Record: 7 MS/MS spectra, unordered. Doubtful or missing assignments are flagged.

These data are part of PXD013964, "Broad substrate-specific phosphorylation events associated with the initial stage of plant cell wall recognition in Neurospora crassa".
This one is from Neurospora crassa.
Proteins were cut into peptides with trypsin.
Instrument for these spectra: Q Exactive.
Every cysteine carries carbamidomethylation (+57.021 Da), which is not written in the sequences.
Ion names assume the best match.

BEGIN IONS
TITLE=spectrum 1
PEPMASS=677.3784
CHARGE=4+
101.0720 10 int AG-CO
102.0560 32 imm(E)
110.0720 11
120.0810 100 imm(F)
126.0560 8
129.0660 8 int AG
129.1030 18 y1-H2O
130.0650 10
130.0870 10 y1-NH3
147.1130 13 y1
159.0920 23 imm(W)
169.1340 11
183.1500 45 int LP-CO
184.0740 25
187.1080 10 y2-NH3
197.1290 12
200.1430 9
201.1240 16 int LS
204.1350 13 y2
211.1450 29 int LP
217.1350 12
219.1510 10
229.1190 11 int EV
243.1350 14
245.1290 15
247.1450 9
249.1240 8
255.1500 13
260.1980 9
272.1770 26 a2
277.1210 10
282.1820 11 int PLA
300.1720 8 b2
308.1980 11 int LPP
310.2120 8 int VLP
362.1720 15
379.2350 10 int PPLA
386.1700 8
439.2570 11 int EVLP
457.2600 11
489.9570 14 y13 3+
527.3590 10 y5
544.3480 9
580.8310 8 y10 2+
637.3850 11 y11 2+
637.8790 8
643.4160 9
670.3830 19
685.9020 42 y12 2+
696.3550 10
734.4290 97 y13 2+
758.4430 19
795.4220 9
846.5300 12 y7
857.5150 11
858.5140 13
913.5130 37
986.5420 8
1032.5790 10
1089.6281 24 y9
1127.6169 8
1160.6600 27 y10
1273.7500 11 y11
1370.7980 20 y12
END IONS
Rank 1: WLSFFNTEVLPPLAGWYRPLLGK with an M+2 precursor
ID confidence: 90%
Other possibilities: WLSFFN[+0.9840]TEVLPPLAGWYRPLLGK with an M+1 precursor (5%)

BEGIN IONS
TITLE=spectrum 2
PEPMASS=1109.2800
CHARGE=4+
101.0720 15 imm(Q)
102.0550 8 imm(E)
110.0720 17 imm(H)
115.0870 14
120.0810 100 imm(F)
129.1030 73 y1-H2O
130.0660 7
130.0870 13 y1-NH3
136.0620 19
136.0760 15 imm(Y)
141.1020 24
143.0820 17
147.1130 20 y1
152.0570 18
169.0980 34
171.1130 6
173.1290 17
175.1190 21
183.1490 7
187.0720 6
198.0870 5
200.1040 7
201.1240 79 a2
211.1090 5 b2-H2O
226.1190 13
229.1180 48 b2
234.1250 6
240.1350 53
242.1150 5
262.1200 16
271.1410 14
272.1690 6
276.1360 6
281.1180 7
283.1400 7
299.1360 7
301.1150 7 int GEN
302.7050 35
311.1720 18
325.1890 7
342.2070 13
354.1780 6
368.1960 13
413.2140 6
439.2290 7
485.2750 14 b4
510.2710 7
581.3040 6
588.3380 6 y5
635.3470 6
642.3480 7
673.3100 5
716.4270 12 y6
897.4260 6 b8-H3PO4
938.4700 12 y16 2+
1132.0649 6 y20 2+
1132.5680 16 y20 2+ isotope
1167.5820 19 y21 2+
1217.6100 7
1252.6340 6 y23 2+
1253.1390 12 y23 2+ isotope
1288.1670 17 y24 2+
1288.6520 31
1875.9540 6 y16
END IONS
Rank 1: DIKQES[+79.9663]DVGENFQSTVAAVASTAQHTASETYEQLKEQLAK with an M+2 precursor
ID confidence: 70%
Other possibilities: DIKQES[+79.9663]DVGEN[+0.9840]FQSTVAAVASTAQHTASETYEQLKEQLAK with an M+1 precursor (10%); DIKQESDVGENFQS[+79.9663]TVAAVASTAQHTASETYEQLKEQLAK with an M+2 precursor (5%); anything else (15%)

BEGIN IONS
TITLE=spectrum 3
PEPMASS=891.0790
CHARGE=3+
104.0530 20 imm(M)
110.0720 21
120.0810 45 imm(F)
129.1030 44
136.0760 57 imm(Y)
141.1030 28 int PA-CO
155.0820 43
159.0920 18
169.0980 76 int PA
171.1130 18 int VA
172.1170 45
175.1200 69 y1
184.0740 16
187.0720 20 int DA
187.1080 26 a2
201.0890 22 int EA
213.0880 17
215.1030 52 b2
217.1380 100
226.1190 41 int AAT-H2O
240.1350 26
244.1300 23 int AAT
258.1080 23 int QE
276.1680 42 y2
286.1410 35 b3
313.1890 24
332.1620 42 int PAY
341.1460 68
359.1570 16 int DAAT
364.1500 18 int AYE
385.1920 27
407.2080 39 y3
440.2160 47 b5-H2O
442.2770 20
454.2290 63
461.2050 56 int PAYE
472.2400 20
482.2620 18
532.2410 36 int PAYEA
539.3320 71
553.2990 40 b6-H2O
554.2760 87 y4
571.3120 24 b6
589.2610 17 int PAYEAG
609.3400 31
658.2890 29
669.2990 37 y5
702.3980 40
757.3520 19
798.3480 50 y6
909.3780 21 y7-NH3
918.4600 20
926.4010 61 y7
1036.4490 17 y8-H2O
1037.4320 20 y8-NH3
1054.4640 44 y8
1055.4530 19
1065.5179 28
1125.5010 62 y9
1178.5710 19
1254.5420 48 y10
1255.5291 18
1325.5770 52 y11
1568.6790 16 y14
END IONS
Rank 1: VDAATLPAYEAGSVAEAQQEDFMTR with an M+1 precursor
ID confidence: 99%
Other possibilities: -

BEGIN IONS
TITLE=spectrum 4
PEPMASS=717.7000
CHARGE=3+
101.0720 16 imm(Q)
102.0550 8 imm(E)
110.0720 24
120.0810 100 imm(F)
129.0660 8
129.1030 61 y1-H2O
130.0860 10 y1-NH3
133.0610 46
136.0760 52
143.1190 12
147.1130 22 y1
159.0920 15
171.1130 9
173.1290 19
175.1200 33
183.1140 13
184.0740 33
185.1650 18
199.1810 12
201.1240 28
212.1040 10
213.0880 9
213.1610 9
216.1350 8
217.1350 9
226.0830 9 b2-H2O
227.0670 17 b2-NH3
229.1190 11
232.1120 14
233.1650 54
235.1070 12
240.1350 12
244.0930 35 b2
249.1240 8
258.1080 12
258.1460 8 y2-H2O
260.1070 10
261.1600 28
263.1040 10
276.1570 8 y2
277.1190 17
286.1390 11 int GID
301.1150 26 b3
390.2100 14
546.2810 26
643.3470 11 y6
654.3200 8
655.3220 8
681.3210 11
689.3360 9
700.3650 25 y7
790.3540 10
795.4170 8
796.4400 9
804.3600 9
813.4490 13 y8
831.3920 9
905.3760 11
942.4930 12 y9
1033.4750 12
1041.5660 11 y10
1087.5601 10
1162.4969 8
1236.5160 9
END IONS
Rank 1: DQGIDFFASKVELGPNGVEK with an M+1 precursor
ID confidence: 99%
Other possibilities: -

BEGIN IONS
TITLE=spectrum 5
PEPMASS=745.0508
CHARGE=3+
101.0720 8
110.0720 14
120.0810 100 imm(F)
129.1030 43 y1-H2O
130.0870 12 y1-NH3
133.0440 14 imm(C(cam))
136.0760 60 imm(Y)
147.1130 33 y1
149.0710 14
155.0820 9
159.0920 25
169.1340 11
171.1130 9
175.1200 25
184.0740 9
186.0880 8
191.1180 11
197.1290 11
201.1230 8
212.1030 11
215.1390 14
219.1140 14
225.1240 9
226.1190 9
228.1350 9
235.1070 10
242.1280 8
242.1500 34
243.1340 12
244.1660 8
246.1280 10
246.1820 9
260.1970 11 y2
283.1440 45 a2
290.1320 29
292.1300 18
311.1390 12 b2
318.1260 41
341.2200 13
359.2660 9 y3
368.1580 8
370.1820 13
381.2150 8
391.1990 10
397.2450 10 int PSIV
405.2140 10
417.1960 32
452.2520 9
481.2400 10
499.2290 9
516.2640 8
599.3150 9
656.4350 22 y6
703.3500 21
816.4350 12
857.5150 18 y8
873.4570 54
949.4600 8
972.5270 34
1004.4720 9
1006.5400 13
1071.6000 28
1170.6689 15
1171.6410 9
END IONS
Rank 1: FYANKETFTCISNPSIVLK with an M+1 precursor
ID confidence: 85%
Other possibilities: anything else (15%)

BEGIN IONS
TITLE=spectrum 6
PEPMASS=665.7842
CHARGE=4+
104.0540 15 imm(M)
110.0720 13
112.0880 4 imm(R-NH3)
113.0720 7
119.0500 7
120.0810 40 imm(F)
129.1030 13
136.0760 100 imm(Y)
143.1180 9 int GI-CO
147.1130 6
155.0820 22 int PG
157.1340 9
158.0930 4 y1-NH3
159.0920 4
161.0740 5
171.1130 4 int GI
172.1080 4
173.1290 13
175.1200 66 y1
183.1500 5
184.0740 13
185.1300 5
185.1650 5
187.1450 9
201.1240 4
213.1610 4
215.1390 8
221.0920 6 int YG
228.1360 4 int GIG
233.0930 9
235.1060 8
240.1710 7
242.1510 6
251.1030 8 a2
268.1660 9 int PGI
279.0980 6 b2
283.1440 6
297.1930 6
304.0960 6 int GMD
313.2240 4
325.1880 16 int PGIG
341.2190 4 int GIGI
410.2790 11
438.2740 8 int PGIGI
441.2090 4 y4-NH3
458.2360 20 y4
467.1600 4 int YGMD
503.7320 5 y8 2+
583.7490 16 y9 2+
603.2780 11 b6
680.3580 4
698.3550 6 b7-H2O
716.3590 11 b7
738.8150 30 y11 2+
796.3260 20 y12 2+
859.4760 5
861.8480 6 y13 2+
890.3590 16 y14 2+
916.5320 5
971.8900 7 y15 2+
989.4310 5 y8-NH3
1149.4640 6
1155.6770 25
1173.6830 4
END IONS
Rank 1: YDPGIGIYGMDFYCCMTRPGER with an M+2 precursor
ID confidence: 99%
Other possibilities: -

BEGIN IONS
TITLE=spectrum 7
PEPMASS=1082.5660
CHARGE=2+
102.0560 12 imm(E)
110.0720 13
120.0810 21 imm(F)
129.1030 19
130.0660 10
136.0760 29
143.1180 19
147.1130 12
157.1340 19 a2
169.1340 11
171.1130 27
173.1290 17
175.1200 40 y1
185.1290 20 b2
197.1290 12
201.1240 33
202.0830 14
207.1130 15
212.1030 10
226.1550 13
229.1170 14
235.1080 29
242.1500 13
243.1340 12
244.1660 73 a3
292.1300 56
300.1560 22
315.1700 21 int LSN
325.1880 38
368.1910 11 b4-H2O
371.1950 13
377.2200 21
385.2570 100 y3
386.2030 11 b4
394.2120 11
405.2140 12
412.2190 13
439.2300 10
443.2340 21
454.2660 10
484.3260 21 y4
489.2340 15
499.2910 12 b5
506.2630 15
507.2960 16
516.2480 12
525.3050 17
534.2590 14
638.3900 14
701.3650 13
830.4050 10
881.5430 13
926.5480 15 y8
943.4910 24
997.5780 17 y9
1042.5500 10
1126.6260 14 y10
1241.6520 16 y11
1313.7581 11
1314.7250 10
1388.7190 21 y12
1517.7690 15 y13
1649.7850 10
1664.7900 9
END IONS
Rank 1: ALSNLFEFDEATNQVVPIR with an M+1 precursor
ID confidence: 99%
Other possibilities: -